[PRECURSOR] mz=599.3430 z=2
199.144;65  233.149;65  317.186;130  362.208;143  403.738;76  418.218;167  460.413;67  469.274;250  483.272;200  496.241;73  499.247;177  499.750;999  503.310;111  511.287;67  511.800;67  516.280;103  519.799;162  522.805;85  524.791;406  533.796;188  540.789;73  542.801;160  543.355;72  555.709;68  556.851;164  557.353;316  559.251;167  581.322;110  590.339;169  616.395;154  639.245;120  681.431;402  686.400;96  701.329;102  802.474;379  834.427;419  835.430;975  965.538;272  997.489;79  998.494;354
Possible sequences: {"ARFKLWYTL": "99%"}
Theoretical neutral mass: 1196.6706 Da
Share of listed intensity explained: 24%
Cleavages seen: 5 of 8
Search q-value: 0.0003
Protein match: NADH-cytochrome b5 reductase 3 (CYB5R3, P00387)
Species: Homo sapiens
Order not shown by the fragments: A1-K4
Explained peaks: y2 (233.149), b4 (503.310), b5 (616.395), b6 (802.474), b7 (965.538), b7(2+) (483.272), b8(2+) (533.796), b8-H2O(2+) (524.791), p-H2O(2+) (590.339)

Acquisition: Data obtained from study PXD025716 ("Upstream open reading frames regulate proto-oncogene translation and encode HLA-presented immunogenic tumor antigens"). Sample from Homo sapiens. Recorded for this sample: material: CD34-enriched hematopoietic progenitor cells from mobilized blood; clinical group: benign (no hematological malignancy); extract: HLA class I peptides (W6/32 immunoaffinity); method: nano-LC-MS/MS, Orbitrap Fusion Lumos, CID, positive. The spectra come from peptides that were not subjected to protease digestion. Which fragmentation method? CID.